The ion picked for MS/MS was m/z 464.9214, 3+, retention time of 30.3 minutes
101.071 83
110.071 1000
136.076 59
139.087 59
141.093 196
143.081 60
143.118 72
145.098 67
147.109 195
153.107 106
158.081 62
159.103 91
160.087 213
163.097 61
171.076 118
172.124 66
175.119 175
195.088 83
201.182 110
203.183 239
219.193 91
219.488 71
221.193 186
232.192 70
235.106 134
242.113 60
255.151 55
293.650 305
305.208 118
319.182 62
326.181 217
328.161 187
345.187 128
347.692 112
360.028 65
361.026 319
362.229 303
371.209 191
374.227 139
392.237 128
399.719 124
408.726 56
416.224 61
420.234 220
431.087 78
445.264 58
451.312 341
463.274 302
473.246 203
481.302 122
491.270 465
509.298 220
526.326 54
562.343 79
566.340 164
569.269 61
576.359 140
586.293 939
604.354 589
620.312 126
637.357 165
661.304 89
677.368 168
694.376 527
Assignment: [iTRAQ8plex]-GFQGLP[Oxidation]GAP[Oxidation]GR
Confidence: likely
Next best: none
Precursor neutral mass: 1391.742 Da
Assignments: {"586.293": "y(6)", "694.376": "b(4)", "293.650": "y(6)^2+", "362.229": "b(1)", "509.298": "b(2)", "473.246": "y(5)", "328.161": "y(3)-NH3", "175.119": "y(1)", "637.357": "b(3)", "345.187": "y(3)", "481.302": "a(2)", "101.071": "Imm-Q", "569.269": "y(6)-NH3", "416.224": "y(4)", "242.113": "internal-P[Oxidation]GA"}

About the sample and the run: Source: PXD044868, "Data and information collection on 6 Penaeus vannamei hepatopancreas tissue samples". The sample was prepared from Penaeus vannamei. The peptides come from proteins digested with trypsin. The mass spectrometer used for acquisition was Q Exactive HF.